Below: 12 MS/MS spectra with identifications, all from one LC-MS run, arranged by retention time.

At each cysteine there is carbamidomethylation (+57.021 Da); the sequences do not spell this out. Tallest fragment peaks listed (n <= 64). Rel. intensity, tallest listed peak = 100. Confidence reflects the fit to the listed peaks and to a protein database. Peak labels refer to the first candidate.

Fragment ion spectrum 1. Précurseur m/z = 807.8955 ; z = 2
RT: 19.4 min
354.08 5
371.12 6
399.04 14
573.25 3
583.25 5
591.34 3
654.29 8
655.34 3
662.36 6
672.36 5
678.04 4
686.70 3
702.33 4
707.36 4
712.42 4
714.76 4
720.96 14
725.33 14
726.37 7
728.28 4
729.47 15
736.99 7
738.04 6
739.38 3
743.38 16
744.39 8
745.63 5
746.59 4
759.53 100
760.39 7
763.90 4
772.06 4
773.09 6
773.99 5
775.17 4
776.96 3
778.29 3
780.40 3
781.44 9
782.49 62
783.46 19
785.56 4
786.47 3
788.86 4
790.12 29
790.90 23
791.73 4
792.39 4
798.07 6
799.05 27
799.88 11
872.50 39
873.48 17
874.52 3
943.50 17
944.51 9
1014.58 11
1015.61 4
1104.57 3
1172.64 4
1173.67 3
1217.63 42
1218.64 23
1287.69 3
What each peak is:
- b8-H2O, 583.25
- y6, 591.34
- b9-H2O, 654.29
- b9-H2O M+1, 655.34
- y7, 662.36
- b9, 672.36
- b10-H2O, 725.33
- b10-H2O M+1, 726.37
- y17++, 736.99
- b10, 743.38
- b10 M+1, 744.39
- parent-H2O++, 799.05
- y9, 872.50
- y9 M+1, 873.48
- y10, 943.50
- y10 M+1, 944.51
- y11, 1014.58
- y11 M+1, 1015.61
- y13, 1172.64
- y13 M+1, 1173.67
- y14, 1287.69
Matches: {"AAGGADGTAAPIANGTSGR": "secure, 99%"}
Mass error: +0.4 ppm
Species: Chlamydomonas reinhardtii
Neutral mass: 1613.776 Da

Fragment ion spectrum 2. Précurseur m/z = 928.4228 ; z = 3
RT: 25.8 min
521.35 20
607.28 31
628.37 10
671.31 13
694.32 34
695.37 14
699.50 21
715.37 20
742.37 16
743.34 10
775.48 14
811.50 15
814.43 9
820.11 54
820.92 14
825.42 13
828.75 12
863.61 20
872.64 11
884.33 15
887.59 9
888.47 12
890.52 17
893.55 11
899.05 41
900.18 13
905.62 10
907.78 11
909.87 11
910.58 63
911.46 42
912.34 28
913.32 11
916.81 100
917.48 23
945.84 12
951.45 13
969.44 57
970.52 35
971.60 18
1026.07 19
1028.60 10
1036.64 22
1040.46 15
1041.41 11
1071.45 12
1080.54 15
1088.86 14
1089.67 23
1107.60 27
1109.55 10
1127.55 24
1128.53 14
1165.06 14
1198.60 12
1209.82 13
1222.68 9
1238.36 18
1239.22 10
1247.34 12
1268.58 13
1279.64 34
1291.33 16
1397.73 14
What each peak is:
- y7, 607.28
- b8, 671.31
- y8, 694.32
- y8 M+1, 695.37
- b17++, 699.50
- b9, 742.37
- b9 M+1, 743.34
- b20-H2O++, 820.11
- y9, 825.42
- b21++, 872.64
- b22-H2O++, 899.05
- y11-H2O, 951.45
- y11, 969.44
- y11 M+1, 970.52
- b25-H2O++, 1036.64
- y12, 1040.46
- y12 M+1, 1041.41
- y13, 1127.55
- y13 M+1, 1128.53
- y14 or b14, 1198.60
- b30++, 1247.34
Matches: {"LPGSSSAAAGNNGNGAASTASAGSMSGTTGSGK": "probable, 90%"}
Mass error: +1.5 ppm
Species: Chlamydomonas reinhardtii
Neutral mass: 2782.247 Da

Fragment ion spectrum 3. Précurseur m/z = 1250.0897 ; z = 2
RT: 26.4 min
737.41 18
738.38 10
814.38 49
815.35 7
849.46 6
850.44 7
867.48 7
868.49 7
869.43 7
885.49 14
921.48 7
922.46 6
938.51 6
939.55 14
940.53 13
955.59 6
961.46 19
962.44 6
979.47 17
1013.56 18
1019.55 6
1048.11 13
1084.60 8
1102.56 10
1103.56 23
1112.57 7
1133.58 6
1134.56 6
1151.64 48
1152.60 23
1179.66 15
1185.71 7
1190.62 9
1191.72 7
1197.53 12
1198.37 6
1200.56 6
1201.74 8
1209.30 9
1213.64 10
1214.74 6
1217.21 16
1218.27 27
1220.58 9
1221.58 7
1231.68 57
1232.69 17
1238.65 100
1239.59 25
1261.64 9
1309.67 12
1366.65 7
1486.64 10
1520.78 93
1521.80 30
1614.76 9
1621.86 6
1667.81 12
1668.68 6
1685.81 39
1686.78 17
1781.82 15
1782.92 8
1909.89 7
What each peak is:
- y10 or b10-H2O, 814.38
- y11-H2O, 867.48
- y11, 885.49
- y12-H2O, 938.51
- y12-NH3, 939.55
- y25++, 955.59
- b11-H2O, 961.46
- b11, 979.47
- y13, 1013.56
- y27++, 1019.55
- y28++, 1048.11
- y14, 1084.60
- b13, 1133.58
- b14, 1190.62
- b14 M+1, 1191.72
- y16-H2O, 1220.58
- y16, 1238.65
- y16 M+1, 1239.59
- b15, 1261.64
- y17, 1309.67
- y18, 1366.65
- b18, 1486.64
- y20, 1520.78
- y20 M+1, 1521.80
- b20, 1614.76
- y21 or b21-H2O, 1667.81
- b21, 1685.81
- b21 M+1, 1686.78
- y23, 1781.82
Matches: {"LYQGGAGAGGM[Oxidation]PGGAPGAGAAPSGGSGAGPK": "probable, 90%"}
Mass error: +1.6 ppm
Species: Chlamydomonas reinhardtii
Neutral mass: 2498.165 Da

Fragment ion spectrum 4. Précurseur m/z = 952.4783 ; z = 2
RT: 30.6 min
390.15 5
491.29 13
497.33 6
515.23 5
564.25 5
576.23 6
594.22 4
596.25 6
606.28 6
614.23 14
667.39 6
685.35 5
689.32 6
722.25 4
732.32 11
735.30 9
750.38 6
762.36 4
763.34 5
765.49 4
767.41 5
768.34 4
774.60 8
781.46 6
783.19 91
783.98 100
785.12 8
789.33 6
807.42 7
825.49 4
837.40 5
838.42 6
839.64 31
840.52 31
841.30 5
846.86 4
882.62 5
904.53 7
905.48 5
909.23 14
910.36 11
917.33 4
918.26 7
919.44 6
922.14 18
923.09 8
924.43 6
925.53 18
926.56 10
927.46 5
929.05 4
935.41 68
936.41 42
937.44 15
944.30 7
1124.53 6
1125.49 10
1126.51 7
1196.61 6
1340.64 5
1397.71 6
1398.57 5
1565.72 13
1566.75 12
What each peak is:
- y9-NH3, 732.32
- b9-H2O, 762.36
- y20++, 783.19
- b10, 837.40
- y21++, 839.64
- b11, 924.43
- y14, 1124.53
Matches: {"LLLPAGGSAGSGSSSSGSAGGAR": "probable, 90%"}
Mass error: +1.3 ppm
Species: Chlamydomonas reinhardtii
Neutral mass: 1902.942 Da

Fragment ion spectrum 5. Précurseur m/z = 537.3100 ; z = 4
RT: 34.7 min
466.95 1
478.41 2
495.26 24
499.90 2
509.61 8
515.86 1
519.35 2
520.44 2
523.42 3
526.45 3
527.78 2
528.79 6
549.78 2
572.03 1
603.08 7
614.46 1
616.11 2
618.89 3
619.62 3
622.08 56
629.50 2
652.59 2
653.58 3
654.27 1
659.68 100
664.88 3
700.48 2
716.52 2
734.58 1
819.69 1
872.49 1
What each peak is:
- y17+++, 622.08
- y12++, 652.59
- y18+++, 659.68
Matches: {"GLLGCTIKPKLGLSAKNYGR": "probable, 90%"}
Mass error: +0.8 ppm
Species: Chlamydomonas reinhardtii
Neutral mass: 2145.211 Da

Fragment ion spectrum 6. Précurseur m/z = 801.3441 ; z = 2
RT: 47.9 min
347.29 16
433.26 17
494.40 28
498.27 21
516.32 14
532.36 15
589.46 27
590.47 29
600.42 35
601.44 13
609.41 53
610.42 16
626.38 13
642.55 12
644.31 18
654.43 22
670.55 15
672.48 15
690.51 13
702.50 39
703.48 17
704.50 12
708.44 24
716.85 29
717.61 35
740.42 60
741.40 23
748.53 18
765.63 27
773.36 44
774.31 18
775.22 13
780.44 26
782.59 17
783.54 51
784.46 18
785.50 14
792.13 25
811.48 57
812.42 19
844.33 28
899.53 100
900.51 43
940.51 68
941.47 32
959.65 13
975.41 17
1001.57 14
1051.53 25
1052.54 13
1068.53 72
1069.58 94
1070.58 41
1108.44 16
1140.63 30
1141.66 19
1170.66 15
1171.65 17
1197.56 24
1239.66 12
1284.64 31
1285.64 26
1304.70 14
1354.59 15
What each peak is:
- y3, 347.29
- y4, 494.40
- b5-H2O, 516.32
- y5, 609.41
- y5 M+1, 610.42
- b6-H2O, 644.31
- y12++, 708.44
- y6, 740.42
- y6 M+1, 741.40
- b7-H2O, 773.36
- y7, 811.48
- y7 M+1, 812.42
- b8-H2O, 844.33
- y8, 940.51
- y8 M+1, 941.47
- b9-H2O, 975.41
- y9-NH3, 1051.53
- y9-NH3 M+1, 1052.54
- y9, 1068.53
- b10, 1108.44
- y10, 1197.56
- y11, 1284.64
- y11 M+1, 1285.64
- b12, 1354.59
Matches: {"EGMSEQEAMDFVTK": "secure, 99%"}
Mass error: -0.8 ppm
Species: Chlamydomonas reinhardtii
Neutral mass: 1600.674 Da

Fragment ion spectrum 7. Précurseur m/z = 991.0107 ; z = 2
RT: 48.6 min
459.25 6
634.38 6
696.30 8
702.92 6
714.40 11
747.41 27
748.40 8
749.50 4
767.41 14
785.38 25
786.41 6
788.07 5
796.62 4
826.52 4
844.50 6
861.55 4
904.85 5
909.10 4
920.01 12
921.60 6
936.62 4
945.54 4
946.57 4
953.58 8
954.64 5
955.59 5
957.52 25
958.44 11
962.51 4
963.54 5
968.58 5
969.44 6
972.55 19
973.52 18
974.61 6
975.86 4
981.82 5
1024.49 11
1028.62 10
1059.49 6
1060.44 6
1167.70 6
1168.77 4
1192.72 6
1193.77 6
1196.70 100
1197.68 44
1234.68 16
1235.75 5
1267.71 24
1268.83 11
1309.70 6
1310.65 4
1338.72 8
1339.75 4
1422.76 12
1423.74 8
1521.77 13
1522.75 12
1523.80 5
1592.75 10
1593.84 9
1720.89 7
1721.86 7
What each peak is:
- y13++, 634.38
- b9-H2O, 696.30
- b9, 714.40
- y7, 747.41
- y7 M+1, 748.40
- b10-H2O, 767.41
- b10, 785.38
- b10 M+1, 786.41
- y20++, 920.01
- b12, 953.58
- b12 M+1, 954.64
- y9, 957.52
- y9 M+1, 958.44
- b13, 1024.49
- y10, 1028.62
- y12, 1196.70
- y12 M+1, 1197.68
- b15, 1234.68
- b15 M+1, 1235.75
- y13, 1267.71
- y13 M+1, 1268.83
- y14, 1338.72
- y14 M+1, 1339.75
Matches: {"AAVGSADAAAPAAPIPFGVGDR": "probable, 90%"}
Mass error: +0.2 ppm
Species: Chlamydomonas reinhardtii
Neutral mass: 1980.007 Da

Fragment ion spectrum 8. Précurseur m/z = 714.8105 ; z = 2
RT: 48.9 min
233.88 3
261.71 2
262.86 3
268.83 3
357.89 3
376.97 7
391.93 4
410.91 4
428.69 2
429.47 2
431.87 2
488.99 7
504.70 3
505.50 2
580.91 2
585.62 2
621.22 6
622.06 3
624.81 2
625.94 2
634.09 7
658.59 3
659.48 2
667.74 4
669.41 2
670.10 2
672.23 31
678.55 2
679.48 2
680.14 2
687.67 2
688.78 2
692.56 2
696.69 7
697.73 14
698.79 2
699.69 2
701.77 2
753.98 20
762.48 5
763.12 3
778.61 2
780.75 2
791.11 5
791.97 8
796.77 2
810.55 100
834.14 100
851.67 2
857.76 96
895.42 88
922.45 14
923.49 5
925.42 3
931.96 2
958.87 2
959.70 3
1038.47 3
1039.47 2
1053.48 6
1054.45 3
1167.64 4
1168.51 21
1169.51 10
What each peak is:
- y6, 762.48
- y7, 922.45
- y7 M+1, 923.49
- b7, 925.42
- b8, 1038.47
- b8 M+1, 1039.47
- y8, 1053.48
- y8 M+1, 1054.45
- b9, 1167.64
- y9, 1168.51
- y9 M+1, 1169.51
Matches: {"LFDMCEELESR": "probable, 90%"}
Mass error: +0.2 ppm
Species: Chlamydomonas reinhardtii
Neutral mass: 1427.606 Da

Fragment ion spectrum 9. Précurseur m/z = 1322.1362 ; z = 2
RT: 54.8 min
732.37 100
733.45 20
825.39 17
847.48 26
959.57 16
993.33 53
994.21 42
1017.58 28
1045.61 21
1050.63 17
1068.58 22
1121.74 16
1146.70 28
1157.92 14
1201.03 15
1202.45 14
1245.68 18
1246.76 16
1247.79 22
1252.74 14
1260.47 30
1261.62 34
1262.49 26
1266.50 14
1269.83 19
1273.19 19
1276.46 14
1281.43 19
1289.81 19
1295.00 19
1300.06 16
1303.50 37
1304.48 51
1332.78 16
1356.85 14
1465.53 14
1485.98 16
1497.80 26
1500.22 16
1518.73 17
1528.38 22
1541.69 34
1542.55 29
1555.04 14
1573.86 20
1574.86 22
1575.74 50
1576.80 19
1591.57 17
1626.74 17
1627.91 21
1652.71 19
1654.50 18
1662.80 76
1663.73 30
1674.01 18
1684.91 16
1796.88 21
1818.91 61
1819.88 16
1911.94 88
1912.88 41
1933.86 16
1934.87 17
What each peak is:
- y6, 732.37
- y6 M+1, 733.45
- b10, 825.39
- y7, 847.48
- y9, 1017.58
- b13-H2O, 1050.63
- b13, 1068.58
- y10, 1146.70
- y11, 1261.62
- y11 M+1, 1262.49
- y12, 1332.78
- b17, 1497.80
- y13, 1518.73
- y14, 1575.74
- y14 M+1, 1576.80
- b18, 1626.74
- b18 M+1, 1627.91
- y15, 1662.80
- y15 M+1, 1663.73
- b20, 1796.88
- y17, 1818.91
- y17 M+1, 1819.88
- b21, 1911.94
- b21 M+1, 1912.88
- y18, 1933.86
- y18 M+1, 1934.87
Matches: {"VGLGGVGVADGVSGWADEGIDPAEYPR": "probable, 90%"}
Mass error: -1.3 ppm
Species: Chlamydomonas reinhardtii
Neutral mass: 2642.258 Da

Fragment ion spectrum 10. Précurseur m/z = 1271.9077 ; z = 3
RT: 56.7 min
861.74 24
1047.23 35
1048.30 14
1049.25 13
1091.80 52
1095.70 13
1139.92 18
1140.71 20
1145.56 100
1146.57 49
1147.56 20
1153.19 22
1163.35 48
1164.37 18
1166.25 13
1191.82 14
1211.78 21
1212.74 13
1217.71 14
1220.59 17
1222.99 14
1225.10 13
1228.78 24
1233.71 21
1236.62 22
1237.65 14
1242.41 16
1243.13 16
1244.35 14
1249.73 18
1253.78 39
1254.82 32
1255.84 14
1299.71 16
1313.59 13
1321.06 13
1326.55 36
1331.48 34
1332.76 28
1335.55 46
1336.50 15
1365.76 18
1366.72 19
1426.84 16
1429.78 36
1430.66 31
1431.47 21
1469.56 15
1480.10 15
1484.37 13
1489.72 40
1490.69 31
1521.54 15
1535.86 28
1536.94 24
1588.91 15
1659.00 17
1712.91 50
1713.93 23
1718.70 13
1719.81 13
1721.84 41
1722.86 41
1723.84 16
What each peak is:
- b15++, 861.74
- y17++, 1047.23
- y18++ or b29+++, 1139.92
- y9, 1145.56
- y9 M+1, 1146.57
- y29+++, 1153.19
- b20++, 1163.35
- b21++, 1191.82
- y20++, 1225.10
- b11, 1228.78
- b22++, 1242.41
- y10-H2O, 1313.59
- y10, 1331.48
- b23++, 1335.55
- b12, 1365.76
- b12 M+1, 1366.72
- y12, 1489.72
- y12 M+1, 1490.69
- b26++, 1521.54
- b14, 1535.86
- b14 M+1, 1536.94
- b28++, 1659.00
- y14, 1718.70
- y14 M+1, 1719.81
- b15, 1721.84
- b15 M+1, 1722.86
Matches: {"LEDAGPFHFTIHGLWPNYNDGTWPQFCDTSYK": "probable, 90%"}
Mass error: +0.5 ppm
Species: Chlamydomonas reinhardtii
Neutral mass: 3812.701 Da

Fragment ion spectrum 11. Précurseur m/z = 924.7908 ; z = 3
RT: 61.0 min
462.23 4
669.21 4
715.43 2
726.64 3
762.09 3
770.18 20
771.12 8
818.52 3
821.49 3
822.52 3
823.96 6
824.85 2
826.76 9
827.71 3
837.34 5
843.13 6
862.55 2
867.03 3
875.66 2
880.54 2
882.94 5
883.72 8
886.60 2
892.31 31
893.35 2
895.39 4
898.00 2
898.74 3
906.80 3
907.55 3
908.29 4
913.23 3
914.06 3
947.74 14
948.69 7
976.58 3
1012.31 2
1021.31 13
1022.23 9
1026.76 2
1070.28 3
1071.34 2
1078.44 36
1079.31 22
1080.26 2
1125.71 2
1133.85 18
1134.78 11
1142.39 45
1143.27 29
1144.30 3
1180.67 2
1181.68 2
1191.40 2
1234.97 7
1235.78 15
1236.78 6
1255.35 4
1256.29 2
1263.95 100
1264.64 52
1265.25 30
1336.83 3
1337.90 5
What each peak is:
- y12++, 726.64
- y13++, 770.18
- y7, 821.49
- y14++, 826.76
- y15++, 882.94
- y16++, 947.74
- b16++, 976.58
- y17++, 1021.31
- y18++, 1078.44
- y19++, 1142.39
- y10, 1180.67
- y10 M+1, 1181.68
- y21++, 1263.95
- y11, 1336.83
Matches: {"VFGWQNFELISDRPFDVMLAEMK": "secure, 99%"}
Mass error: +2.0 ppm
Species: Chlamydomonas reinhardtii
Neutral mass: 2771.351 Da

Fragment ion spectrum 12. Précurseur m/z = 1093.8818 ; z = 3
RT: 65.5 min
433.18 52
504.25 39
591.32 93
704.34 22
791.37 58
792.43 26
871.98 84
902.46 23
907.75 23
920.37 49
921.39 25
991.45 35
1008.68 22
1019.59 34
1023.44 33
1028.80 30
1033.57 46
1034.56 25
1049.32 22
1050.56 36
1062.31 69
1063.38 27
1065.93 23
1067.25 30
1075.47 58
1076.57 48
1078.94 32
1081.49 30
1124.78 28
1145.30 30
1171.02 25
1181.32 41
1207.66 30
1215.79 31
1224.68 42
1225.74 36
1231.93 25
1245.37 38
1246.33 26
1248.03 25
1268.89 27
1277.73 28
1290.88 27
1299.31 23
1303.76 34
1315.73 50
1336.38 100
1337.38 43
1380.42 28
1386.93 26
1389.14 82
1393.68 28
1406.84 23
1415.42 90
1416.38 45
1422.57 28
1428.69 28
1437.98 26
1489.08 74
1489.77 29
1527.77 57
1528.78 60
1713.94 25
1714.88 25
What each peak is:
- y3, 433.18
- y4, 504.25
- y5, 591.32
- y6, 704.34
- y7, 791.37
- y7 M+1, 792.43
- y8-H2O, 902.46
- y8, 920.37
- y8 M+1, 921.39
- b8-NH3, 1023.44
- y18++, 1028.80
- y9, 1033.57
- y9 M+1, 1034.56
- b10-NH3, 1207.66
- b10, 1224.68
- b10 M+1, 1225.74
- b21++, 1245.37
- y23++, 1299.31
- b23-H2O++, 1336.38
- b24++, 1389.14
- b25-H2O++, 1415.42
- b12, 1428.69
- y25++, 1437.98
- b26++, 1489.08
- b13, 1527.77
- b13 M+1, 1528.78
- b15, 1713.94
- b15 M+1, 1714.88
Matches: {"NYQYNPIFALGFVSVYEQILESLSAEER": "probable, 90%"}
Mass error: +3.1 ppm
Species: Chlamydomonas reinhardtii
Neutral mass: 3278.624 Da

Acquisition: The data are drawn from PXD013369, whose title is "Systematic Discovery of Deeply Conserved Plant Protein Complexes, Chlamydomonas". Taxonomy: Chlamydomonas reinhardtii. Sample details: run type: fraction series; material: whole cells; fraction: 50. Proteins were cut into peptides with trypsin. Acquired with CID fragmentation. The fragment scans are low resolution (about ±0.5 m/z).